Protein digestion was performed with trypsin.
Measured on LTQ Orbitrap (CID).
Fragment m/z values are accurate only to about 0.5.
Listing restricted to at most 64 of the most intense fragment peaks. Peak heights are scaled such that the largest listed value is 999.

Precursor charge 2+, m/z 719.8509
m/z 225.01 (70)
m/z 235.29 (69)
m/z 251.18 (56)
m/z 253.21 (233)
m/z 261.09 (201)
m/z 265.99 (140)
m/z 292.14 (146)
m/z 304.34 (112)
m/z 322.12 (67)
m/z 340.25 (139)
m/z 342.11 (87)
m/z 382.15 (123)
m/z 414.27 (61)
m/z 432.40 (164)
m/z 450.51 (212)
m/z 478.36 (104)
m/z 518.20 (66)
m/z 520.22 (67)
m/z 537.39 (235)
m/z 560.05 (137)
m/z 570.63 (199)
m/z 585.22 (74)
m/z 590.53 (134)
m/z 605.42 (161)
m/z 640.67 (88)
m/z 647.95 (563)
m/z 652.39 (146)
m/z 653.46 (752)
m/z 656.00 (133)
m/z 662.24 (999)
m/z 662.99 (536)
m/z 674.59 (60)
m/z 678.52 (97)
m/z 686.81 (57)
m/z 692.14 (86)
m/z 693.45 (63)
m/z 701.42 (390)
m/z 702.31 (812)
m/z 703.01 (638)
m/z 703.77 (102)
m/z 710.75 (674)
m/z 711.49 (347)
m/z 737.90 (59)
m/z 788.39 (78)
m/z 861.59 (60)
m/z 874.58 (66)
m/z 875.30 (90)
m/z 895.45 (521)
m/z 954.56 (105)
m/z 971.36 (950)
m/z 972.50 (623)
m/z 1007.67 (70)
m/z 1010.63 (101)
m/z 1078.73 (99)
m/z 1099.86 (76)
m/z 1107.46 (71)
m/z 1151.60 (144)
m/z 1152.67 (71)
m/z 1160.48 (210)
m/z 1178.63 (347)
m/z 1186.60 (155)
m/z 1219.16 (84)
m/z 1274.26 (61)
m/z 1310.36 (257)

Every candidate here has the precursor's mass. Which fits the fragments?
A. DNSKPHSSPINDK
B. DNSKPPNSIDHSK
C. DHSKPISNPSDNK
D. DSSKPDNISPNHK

Answer: C (DHSKPISNPSDNK). Counting the matched b and y ions gives 3 for A, 3 for B, 12 for C and 1 for D.

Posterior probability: 99%
What each peak is:
225.01: a2
235.29: b2-H2O
253.21: b2
261.09: y2
322.12: b3-H2O
340.25: b3
537.39: a5
560.05: y5
662.24: y12²⁺
678.52: b6
710.75: precursor-H2O²⁺
861.59: b8-H2O
874.58: y8
971.36: y9
972.50: y9 isotope
1160.48: b11-H2O
1178.63: b11
1186.60: y11